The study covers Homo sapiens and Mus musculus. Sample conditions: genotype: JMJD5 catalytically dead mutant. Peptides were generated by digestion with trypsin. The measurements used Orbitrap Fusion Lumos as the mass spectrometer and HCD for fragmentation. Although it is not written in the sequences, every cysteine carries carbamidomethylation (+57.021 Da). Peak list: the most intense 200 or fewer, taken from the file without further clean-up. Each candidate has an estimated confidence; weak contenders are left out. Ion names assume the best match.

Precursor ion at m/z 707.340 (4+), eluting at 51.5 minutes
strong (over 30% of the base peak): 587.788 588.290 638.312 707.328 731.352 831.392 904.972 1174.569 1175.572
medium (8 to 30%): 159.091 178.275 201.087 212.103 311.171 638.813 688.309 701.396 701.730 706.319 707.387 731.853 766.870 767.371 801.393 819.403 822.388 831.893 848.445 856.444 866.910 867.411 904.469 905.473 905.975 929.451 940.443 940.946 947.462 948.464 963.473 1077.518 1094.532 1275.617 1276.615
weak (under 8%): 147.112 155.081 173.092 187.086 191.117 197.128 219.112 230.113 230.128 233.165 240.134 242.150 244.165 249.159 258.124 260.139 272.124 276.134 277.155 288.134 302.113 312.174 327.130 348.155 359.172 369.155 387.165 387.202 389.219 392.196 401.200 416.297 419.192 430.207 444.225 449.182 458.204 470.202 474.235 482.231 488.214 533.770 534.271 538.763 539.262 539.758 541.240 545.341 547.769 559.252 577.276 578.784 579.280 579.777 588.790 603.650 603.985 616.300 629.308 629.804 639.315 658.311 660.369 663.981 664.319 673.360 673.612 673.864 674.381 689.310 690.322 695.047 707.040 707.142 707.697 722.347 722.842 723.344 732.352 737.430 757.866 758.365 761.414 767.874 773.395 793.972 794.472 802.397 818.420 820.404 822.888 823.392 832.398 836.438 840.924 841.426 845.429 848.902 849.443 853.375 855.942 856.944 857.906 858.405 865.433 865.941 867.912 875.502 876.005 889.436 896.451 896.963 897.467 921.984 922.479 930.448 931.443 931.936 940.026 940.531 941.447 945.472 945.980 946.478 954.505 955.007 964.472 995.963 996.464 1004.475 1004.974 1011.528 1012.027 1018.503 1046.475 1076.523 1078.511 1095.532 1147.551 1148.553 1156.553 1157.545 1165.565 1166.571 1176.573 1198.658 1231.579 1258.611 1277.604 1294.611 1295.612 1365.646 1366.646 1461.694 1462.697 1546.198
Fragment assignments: y1 +K = 147.112; y3 +LR = 416.297; y4 +E = 545.341; y5 +E = 674.381; y6 +S = 761.414; y7 +S = 848.445; y8 +D = 963.473; y9 +N = 1077.518; y9 2+ = 539.262; y10 +P = 1174.569; y10 2+ = 587.788; y10 3+ = 392.196; y11 +T = 1275.617; y11 2+ = 638.312; y12 +W = 1461.694; y12 2+ = 731.352; y13 2+ +A = 766.870; y14 2+ +E = 831.392; y15 2+ +A = 866.910; y16 2+ +F = 940.443; y17 2+ +Q = 1004.475; b3 +EKW = 444.225; b4 +D = 559.252; b6 +FL = 819.403; b7 +Q = 947.462; b7 2+ = 474.235; b8 +F = 1094.532; b8 2+ = 547.769; b9 +A = 1165.565; b10 +E = 1294.611; b11 +A = 1365.646; y10-H2O = 1156.553; y10-NH3 = 1157.545; y10-H2O 2+ = 578.784; y10-NH3 2+ = 579.280; y11-H2O 2+ = 629.308; y12-H2O 2+ = 722.347; y12-NH3 2+ = 722.842; y13-H2O 2+ = 757.866; y14-H2O 2+ = 822.388; y15-H2O 2+ = 857.906; y17-NH3 2+ = 995.963; b2-H2O = 240.134; b4-H2O = 541.240; b5-H2O = 688.309; b6-H2O = 801.393; b6-H2O 2+ = 401.200; b7-H2O = 929.451; b8-H2O = 1076.523; b8-H2O 2+ = 538.763; b9-H2O = 1147.551; int AE-CO = 173.092; int FA-CO = 191.117; int AE = 201.087; int PN = 212.103; int FA = 219.112; int AW-CO = 230.128; int LQ = 242.150; int AW = 258.124; int WT-CO = 260.139; int AEA = 272.124; int QF = 276.134; int WT = 288.134; int WD = 302.113; int PND = 327.130; int FAE = 348.155; int AWT = 359.172; int EAW-H2O = 369.155; int EAW = 387.165; int FLQ = 389.219; int FAEA = 419.192; int KWD = 430.207; int WDF = 449.182; int AEAW = 458.204; int EAWT = 488.214; int KWDF = 577.276; imm(W) = 159.091; y9 2+ isotope = 539.758; y10-NH3 2+ isotope = 579.777; y10 2+ isotope = 588.290; y10 2+ 2nd isotope = 588.790; y11-H2O 2+ isotope = 629.804; y11 2+ isotope = 638.813; y11 2+ 2nd isotope = 639.315; b5-H2O isotope = 689.310; y12-NH3 2+ isotope = 723.344; y12 2+ isotope = 731.853; y12 2+ 2nd isotope = 732.352; y13-H2O 2+ isotope = 758.365; y13 2+ isotope = 767.371; y13 2+ 2nd isotope = 767.874; b6-H2O isotope = 802.397; b6 isotope = 820.404; y14-H2O 2+ isotope = 822.888; y14-H2O 2+ 2nd isotope = 823.392; y14 2+ isotope = 831.893; y14 2+ 2nd isotope = 832.398; y7 isotope = 849.443; y15-H2O 2+ isotope = 858.405; y15 2+ isotope = 867.411; y15 2+ 2nd isotope = 867.912; b7-H2O isotope = 930.448; y16 2+ isotope = 940.946; y16 2+ 2nd isotope = 941.447; b7 isotope = 948.464; y8 isotope = 964.472; y17-NH3 2+ isotope = 996.464; y17 2+ isotope = 1004.974; b8 isotope = 1095.532; b9-H2O isotope = 1148.553; b9 isotope = 1166.571; y10 isotope = 1175.572; y10 2nd isotope = 1176.573; y11 isotope = 1276.615; b10 isotope = 1295.612; b11 isotope = 1366.646; y12 isotope = 1462.697
Possible peptides:
- EKWDFLQFAEAWTPNDSSEELRK	confident, 99%
Molecular formula: C128H184N32O41; Calculated monoisotopic mass: 2825.3297 Da; Explained intensity: 71%; Backbone bonds with an ion: 18 of 22; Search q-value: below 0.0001; Protein match: DNA annealing helicase and endonuclease ZRANB3 (ZRANB3, Q5FWF4); Location: 485-507; Taxon: Homo sapiens; Precursor neutral mass: 2825.331 Da; Order not shown by the fragments: E1-W3, F5-L6, L21-R22